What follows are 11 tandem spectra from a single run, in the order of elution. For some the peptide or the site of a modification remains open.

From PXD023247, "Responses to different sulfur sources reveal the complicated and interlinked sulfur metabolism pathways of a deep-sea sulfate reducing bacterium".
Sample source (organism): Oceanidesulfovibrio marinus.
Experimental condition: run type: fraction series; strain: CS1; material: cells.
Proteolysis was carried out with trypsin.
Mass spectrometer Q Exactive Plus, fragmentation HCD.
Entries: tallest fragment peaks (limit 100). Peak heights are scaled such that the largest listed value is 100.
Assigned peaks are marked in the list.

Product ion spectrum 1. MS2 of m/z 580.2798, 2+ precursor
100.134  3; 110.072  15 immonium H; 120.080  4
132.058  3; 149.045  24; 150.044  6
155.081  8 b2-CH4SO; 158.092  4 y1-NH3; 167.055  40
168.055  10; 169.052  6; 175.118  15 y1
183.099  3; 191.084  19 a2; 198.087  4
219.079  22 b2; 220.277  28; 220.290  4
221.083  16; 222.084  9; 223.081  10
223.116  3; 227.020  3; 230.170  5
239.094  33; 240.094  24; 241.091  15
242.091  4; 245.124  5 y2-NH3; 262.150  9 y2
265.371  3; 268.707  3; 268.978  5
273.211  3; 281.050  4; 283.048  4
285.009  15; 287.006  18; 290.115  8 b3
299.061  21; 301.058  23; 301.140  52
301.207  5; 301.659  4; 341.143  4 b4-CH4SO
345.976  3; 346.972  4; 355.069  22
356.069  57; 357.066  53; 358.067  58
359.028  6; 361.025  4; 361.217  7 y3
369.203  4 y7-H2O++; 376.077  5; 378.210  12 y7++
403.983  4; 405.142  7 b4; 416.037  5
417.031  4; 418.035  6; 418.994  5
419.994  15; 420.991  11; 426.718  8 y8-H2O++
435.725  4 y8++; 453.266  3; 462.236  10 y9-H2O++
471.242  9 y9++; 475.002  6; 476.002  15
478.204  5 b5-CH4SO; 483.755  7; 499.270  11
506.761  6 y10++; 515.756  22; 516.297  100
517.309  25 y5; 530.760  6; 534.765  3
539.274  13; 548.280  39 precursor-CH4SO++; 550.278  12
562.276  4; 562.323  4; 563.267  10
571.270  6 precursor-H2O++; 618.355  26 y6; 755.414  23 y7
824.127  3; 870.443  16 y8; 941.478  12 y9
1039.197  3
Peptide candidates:
  M[Oxidation]AADHTGVVSR, probability 99%
Molecular formula: C46H78N16O17S; Order taken from the database: G7-V8

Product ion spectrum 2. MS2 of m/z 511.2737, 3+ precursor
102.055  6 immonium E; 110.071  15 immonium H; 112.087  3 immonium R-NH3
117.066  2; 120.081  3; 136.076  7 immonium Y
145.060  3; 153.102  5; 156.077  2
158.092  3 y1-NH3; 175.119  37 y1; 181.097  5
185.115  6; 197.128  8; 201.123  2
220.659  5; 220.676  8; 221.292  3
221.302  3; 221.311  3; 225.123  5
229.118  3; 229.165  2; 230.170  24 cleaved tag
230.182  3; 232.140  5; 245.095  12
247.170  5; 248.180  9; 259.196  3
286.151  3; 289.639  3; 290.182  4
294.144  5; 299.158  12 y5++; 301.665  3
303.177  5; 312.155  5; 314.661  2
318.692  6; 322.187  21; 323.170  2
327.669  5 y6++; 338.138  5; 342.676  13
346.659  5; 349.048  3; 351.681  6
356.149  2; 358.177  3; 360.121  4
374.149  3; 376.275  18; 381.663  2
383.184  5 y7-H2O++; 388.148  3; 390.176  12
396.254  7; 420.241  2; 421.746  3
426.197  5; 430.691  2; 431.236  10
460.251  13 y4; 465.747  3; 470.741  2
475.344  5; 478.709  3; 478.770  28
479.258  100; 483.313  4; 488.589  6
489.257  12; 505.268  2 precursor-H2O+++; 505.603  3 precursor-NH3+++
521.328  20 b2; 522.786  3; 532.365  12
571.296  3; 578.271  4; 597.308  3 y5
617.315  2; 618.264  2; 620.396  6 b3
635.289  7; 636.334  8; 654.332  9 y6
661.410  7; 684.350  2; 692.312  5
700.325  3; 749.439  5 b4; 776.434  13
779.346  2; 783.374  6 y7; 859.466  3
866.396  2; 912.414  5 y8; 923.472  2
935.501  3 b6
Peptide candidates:
  K[TMT6plex]YVEEGHGIDR, probability 90%
Molecular formula: C64[13C]4H107N18[15N]O21; Order taken from the database: K1-Y2, G8-D10

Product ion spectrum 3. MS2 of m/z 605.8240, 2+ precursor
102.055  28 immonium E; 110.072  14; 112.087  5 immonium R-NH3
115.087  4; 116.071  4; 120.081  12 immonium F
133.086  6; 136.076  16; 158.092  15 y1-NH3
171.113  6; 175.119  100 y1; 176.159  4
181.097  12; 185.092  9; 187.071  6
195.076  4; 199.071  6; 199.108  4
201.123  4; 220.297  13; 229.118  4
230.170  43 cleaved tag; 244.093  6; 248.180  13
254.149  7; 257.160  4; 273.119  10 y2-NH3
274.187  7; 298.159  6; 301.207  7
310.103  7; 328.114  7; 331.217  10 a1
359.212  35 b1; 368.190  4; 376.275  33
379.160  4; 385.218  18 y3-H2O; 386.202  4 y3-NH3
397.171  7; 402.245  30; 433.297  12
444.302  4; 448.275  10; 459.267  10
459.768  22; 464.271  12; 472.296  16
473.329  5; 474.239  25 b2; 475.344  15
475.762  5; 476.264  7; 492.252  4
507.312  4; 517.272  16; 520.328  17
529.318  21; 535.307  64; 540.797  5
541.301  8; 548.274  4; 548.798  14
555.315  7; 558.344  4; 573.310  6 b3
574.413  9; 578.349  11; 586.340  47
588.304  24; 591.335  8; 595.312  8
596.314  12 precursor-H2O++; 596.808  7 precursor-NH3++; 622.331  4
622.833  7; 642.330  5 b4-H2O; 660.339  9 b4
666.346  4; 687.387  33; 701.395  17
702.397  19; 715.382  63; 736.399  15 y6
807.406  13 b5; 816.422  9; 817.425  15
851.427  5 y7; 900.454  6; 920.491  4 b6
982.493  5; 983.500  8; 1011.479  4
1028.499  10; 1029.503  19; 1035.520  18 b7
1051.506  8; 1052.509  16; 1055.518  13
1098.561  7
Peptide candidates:
  [TMT6plex]-EDVSFLDR isolated at M+1, probability 99%
Molecular formula: C50[13C]4H85N12[15N]O18; Order taken from the database: none

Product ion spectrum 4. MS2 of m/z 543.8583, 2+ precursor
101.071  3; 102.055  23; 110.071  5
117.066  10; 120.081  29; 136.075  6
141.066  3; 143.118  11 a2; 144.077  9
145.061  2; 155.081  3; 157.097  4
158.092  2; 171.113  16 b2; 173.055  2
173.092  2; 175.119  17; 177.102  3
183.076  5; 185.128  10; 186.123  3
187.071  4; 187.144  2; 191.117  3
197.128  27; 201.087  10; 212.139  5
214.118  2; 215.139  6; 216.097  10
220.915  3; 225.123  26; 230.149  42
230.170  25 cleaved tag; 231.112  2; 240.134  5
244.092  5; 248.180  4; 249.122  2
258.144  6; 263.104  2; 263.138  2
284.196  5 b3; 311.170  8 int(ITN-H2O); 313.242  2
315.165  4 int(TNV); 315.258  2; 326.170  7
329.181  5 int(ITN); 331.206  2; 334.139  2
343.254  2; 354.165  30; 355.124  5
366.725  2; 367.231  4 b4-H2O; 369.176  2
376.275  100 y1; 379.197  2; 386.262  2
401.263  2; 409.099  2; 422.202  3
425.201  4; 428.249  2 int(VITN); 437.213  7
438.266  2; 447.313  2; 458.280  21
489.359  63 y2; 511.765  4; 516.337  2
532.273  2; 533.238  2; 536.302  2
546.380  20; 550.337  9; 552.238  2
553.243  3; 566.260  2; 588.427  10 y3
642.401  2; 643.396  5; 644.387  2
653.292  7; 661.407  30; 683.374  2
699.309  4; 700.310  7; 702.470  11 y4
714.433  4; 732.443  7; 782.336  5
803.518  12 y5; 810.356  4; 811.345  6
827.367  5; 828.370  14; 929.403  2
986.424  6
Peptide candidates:
  AVITNVLK[TMT6plex], probability 99%
Molecular formula: C47[13C]4H92N11[15N]O13; Order taken from the database: A1-V2

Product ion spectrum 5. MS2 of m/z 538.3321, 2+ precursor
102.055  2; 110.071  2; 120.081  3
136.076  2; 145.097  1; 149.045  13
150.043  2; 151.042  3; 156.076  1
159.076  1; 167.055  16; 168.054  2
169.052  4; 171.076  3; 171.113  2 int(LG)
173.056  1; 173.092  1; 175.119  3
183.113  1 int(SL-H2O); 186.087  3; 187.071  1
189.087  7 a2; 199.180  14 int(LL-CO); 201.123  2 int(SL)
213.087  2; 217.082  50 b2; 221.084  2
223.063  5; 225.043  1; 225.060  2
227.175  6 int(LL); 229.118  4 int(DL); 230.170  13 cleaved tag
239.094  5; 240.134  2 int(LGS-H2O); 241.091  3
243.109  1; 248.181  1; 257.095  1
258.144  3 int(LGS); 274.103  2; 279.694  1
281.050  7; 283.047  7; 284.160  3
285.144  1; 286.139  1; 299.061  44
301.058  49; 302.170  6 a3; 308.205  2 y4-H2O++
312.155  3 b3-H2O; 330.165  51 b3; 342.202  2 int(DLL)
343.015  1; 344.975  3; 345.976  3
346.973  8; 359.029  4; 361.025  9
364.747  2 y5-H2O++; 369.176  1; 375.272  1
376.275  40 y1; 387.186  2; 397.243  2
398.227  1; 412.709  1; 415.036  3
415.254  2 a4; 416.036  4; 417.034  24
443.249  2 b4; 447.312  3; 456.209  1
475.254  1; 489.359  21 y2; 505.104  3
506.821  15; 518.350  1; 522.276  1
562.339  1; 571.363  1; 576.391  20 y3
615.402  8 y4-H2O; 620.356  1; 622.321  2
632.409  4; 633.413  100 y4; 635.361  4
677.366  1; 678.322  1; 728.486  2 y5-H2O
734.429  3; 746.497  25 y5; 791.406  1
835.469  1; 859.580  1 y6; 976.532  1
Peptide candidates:
  TDLLGSLK[TMT6plex], probability 99%
Molecular formula: C45[13C]4H87N10[15N]O15; Order taken from the database: T1-D2

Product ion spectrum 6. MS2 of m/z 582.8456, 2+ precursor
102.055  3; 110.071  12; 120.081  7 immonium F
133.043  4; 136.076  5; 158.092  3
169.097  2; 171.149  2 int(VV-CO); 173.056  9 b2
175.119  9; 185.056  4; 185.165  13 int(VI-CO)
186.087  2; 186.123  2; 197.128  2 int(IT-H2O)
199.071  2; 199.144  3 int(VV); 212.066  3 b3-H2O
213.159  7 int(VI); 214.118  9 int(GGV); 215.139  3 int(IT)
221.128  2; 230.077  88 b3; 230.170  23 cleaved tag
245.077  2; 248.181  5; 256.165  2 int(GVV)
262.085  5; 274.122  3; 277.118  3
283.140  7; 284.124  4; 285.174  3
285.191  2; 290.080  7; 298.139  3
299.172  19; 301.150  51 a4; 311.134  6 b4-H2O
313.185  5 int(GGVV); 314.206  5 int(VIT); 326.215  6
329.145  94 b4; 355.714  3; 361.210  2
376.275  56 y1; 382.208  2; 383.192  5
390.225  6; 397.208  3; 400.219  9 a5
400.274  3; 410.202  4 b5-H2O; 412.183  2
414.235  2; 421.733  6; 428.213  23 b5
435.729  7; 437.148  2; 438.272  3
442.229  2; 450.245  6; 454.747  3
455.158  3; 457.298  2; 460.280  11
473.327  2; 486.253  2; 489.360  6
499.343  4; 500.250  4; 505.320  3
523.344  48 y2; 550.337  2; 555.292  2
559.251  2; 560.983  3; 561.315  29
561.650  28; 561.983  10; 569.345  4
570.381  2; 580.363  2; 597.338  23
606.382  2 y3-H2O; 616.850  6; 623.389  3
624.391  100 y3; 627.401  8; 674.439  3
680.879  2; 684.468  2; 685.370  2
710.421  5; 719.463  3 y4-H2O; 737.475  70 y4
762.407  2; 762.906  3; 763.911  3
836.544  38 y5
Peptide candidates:
  DGGVVITFK[TMT6plex], probability 99%
Molecular formula: C51[13C]4H90N11[15N]O15; Order taken from the database: D1-G2

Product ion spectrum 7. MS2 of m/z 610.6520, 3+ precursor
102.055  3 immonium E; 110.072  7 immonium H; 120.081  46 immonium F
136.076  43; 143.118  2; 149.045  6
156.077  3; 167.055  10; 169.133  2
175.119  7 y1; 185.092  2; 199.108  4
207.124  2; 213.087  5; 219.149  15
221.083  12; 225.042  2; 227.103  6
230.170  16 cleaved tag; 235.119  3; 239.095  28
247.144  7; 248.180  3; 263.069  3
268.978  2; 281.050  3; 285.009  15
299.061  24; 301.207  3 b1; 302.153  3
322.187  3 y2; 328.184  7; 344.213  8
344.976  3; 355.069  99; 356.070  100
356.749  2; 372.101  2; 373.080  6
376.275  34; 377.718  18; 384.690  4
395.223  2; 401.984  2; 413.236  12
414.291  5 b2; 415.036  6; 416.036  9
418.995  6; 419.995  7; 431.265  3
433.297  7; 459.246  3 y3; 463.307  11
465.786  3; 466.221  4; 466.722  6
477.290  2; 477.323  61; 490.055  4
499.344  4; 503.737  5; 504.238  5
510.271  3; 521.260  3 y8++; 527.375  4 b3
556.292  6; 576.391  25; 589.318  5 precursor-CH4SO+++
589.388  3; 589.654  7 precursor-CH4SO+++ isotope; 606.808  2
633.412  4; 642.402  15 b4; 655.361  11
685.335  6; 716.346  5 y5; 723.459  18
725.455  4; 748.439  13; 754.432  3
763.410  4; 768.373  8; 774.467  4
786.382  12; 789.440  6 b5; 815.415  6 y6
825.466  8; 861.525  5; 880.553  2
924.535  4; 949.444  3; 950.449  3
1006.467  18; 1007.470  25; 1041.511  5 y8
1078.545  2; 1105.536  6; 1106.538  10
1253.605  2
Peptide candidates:
  [TMT6plex]-ALLDM[Oxidation]PEVQEHFR, probability 90%
Molecular formula: C78[13C]4H129N20[15N]O24S; Order taken from the database: P6-E7, Q9-E10

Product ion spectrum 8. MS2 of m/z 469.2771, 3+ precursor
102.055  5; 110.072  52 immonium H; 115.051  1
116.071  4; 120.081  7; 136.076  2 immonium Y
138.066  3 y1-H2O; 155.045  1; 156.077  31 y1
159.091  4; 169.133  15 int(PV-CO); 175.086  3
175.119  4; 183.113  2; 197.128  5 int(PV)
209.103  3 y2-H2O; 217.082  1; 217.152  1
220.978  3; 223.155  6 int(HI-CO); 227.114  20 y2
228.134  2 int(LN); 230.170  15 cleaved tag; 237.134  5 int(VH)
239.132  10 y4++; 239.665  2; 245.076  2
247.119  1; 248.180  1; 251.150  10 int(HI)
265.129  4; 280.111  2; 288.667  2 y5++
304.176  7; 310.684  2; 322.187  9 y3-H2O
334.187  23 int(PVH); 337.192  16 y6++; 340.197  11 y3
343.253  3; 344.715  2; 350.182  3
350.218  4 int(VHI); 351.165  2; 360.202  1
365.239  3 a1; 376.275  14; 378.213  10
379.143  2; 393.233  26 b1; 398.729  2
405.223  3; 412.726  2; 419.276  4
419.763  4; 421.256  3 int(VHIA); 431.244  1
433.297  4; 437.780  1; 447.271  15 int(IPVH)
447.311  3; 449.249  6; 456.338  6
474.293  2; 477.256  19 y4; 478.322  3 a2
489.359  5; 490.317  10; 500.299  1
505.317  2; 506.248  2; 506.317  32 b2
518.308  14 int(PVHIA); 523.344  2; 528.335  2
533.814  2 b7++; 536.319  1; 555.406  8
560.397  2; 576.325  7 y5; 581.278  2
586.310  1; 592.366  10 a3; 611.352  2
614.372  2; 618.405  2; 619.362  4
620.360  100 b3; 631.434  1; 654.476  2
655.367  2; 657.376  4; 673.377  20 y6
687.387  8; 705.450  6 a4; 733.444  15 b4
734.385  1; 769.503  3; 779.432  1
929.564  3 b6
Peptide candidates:
  [TMT6plex]-YLNIPVHIAH, probability 99%
Molecular formula: C64[13C]4H105N16[15N]O15; Order taken from the database: none

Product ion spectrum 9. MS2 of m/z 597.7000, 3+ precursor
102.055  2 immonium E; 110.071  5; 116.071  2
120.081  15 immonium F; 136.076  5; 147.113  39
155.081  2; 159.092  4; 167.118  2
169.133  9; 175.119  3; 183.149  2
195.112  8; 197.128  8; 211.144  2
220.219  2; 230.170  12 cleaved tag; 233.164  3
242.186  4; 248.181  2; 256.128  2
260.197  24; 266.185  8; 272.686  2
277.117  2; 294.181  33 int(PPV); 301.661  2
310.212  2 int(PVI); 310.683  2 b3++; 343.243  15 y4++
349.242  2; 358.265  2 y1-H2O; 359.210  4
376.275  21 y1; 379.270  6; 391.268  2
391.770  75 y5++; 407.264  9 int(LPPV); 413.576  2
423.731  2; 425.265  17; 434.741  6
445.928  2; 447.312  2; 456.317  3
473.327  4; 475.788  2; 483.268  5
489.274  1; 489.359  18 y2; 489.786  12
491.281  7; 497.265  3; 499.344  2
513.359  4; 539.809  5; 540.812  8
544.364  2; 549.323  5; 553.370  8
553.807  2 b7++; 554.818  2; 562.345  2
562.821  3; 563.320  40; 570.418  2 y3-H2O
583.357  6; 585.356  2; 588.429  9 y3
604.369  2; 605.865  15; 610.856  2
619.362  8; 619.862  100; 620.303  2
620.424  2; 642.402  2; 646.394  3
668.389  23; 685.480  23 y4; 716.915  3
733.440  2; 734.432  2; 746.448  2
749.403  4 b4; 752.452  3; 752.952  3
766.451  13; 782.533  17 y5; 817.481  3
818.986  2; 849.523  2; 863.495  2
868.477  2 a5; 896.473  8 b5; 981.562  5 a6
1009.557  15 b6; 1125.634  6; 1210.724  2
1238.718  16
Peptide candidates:
  K[TMT6plex]FDEFLPPVIK[TMT6plex], probability 95%
Molecular formula: C82[13C]8H141N15[15N]2O20; Order taken from the database: K1-D3

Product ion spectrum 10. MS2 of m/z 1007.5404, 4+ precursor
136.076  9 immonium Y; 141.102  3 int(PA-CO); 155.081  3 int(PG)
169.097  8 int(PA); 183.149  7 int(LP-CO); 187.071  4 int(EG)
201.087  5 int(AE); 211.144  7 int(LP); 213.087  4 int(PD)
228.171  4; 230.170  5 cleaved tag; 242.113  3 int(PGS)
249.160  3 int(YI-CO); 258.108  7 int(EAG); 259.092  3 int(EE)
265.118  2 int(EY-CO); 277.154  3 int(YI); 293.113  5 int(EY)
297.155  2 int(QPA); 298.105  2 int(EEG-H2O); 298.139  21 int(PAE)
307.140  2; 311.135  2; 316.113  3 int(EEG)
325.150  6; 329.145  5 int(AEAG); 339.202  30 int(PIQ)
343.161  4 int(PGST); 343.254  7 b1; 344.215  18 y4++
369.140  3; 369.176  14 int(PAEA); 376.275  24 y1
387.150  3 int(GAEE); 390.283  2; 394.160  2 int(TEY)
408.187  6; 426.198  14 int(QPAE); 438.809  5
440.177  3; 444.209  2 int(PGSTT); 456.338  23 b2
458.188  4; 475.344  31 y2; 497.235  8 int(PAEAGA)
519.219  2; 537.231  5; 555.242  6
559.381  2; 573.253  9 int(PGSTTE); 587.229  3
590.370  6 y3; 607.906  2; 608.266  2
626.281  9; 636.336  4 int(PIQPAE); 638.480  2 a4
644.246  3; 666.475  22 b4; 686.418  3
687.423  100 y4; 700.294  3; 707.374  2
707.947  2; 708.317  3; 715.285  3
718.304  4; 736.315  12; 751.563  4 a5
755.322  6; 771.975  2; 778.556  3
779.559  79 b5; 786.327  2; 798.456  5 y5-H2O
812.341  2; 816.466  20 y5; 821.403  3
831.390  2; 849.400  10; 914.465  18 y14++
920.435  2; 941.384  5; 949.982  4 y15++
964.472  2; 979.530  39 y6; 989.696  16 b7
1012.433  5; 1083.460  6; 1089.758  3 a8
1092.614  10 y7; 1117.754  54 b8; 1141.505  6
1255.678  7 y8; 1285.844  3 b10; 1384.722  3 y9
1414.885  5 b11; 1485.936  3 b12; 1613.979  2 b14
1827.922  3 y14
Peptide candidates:
  [TMT6plex]-ILPILPIQPAEAGAEEGEAAPGSTTEYIYEPDVK[TMT6plex], probability 99%
Molecular formula: C177[13C]8H290N38[15N]2O59; Order taken from the database: P3-I4, P6-I7, P9-A10, G13-A14, E15-A19, P21-T25

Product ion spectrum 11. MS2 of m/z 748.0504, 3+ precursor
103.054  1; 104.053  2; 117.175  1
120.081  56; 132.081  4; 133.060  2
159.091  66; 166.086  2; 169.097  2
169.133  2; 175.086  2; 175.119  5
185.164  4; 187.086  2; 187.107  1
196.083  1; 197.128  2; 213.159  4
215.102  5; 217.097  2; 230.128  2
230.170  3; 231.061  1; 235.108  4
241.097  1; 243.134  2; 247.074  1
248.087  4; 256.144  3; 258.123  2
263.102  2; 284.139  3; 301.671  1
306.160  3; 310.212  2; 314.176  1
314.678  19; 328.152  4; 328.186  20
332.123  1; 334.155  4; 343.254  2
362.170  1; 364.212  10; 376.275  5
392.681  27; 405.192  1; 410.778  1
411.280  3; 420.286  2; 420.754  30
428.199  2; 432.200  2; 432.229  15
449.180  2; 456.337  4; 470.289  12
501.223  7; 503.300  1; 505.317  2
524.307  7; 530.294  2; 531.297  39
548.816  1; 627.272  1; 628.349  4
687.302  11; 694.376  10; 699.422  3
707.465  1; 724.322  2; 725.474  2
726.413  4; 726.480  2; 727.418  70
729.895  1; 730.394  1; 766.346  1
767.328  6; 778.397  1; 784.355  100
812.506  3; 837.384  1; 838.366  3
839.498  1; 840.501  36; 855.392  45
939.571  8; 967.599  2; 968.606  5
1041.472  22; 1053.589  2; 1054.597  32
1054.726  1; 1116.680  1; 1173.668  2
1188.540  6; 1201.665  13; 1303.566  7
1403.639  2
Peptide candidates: none found